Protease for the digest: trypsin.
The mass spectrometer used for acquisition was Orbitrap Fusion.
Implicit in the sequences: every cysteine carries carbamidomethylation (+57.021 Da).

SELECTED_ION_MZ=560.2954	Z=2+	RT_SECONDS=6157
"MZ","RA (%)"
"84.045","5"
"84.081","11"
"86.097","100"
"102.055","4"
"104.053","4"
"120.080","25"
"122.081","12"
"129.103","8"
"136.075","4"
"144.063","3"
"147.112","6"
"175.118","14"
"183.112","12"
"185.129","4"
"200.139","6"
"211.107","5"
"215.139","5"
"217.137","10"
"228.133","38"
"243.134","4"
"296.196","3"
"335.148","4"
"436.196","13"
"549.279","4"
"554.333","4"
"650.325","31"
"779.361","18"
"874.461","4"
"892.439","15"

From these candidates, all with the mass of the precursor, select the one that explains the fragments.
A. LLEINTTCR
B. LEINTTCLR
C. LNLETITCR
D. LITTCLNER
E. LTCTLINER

(C)

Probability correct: 0.99
Peak identities:
- imm. E-H2O, 84.045
- imm. L/I, 86.097
- imm. E, 102.055
- y1, 175.118
- a2, 200.139
- b2-NH3, 211.107
- int(TI), 215.139
- b2, 228.133
- int(LE), 243.134
- y2, 335.148
- y3, 436.196
- y4, 549.279
- y5, 650.325
- y6, 779.361